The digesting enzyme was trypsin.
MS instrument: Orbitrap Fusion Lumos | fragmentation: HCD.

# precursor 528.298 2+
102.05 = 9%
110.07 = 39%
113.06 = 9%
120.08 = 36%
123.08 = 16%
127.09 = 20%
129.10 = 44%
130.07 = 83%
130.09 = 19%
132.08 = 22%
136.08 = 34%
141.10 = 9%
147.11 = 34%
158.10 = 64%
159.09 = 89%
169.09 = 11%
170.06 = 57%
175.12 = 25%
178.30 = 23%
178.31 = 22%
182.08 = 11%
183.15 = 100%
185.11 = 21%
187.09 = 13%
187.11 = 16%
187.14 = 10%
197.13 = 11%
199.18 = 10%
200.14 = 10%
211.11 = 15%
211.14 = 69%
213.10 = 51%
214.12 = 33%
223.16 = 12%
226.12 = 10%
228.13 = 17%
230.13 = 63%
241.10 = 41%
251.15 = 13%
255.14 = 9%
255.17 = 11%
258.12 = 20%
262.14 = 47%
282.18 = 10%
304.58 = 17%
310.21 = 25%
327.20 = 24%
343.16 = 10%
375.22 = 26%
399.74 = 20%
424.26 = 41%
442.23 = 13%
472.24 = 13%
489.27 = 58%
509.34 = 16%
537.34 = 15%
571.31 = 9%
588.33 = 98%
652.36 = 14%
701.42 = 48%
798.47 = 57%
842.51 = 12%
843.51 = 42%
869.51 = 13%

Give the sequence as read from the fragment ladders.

Precursor neutral mass is 1054.581 Da (m/z 528.298, charge state 2+).

The y ladder begins at 19.018 (water plus a proton) and is read from the C-terminus:
y1 147.11: +128.09 = K
y2 262.14: +115.03 = D
y3 375.22: +113.08 = L/I
y4 489.27: +114.05 = N
y5 588.33: +99.06 = V
y6 701.42: +113.09 = L/I
y7 798.47: +97.05 = P
y8 869.51: +71.04 = A
Gap from the last y ion to MH+: 186.08 = W

The peptide assignment is WAPIVNLDK, for which the calculated mass is 1054.581 Da. The ladders do not distinguish L from I.

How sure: confident, 99%
Peaks accounted for:
588.33,y5
159.09,imm. W
230.13,a2
489.27,y4
798.47,y7
701.42,y6
262.14,y2
129.10,y1-H2O
424.26,internal-PIVN
147.11,y1
375.22,y3
310.21,internal-PIV
327.20,internal-IVN
399.74,y7^2
258.12,b2
130.09,y1-NH3
537.34,internal-PIVNL
652.36,internal-PIVNLD
869.51,y8
472.24,y4-NH3
442.23,internal-VNLD
282.18,internal-API
343.16,internal-NLD
571.31,y5-NH3